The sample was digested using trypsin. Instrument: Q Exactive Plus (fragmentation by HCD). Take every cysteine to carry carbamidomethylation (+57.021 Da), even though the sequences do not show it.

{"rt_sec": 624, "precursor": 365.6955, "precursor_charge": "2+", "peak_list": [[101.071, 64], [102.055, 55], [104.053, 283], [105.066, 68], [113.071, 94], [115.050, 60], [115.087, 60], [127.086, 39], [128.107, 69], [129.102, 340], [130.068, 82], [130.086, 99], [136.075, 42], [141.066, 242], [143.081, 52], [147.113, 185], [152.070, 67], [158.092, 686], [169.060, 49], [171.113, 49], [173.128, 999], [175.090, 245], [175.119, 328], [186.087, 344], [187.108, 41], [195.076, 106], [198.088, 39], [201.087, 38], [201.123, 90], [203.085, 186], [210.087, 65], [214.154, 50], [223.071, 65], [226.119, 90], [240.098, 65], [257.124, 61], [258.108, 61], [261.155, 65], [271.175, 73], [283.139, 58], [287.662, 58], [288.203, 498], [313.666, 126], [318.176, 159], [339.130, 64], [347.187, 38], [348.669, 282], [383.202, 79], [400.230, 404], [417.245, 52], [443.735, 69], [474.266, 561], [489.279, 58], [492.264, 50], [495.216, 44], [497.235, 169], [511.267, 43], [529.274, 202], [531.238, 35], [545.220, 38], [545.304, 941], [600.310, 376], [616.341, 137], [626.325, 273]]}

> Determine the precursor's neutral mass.
729.376 Da, the result of (m/z minus 1.00728) times 2.

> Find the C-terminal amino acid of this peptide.
R = arginine.

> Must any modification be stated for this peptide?
The answer is no.

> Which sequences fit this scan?
NAAGELR
Estimated probability: 99%

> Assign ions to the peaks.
{"102.055": "immonium E", "158.092": "a2", "169.060": "b2-NH3", "175.119": "y1", "186.087": "b2", "240.098": "b3-NH3", "257.124": "b3", "258.108": "int. AGE", "271.175": "y2-NH3", "288.203": "y2", "417.245": "y3", "474.266": "y4", "545.304": "y5", "616.341": "y6"}